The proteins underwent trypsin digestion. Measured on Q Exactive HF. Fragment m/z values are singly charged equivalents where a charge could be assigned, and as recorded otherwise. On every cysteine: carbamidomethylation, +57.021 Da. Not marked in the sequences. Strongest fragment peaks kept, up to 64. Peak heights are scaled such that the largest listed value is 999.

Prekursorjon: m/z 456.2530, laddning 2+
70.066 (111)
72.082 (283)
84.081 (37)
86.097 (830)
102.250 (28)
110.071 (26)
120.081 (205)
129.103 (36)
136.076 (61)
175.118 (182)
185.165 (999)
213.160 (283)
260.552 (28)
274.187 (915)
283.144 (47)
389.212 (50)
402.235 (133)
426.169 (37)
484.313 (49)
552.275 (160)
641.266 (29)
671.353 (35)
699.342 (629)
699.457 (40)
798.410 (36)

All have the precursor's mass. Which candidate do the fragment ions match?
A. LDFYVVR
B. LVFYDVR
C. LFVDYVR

Final answer: B, LVFYDVR. The counts of b and y ions that match are 3 for A, 7 for B and 4 for C.

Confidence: 99%
Peak annotations: imm V = 72.082, imm L/I = 86.097, imm F = 120.081, imm Y = 136.076, y1 = 175.118, a2 = 185.165, b2 = 213.160, y2 = 274.187, y3 = 389.212, y4 = 552.275, y5 = 699.342, y6 = 798.410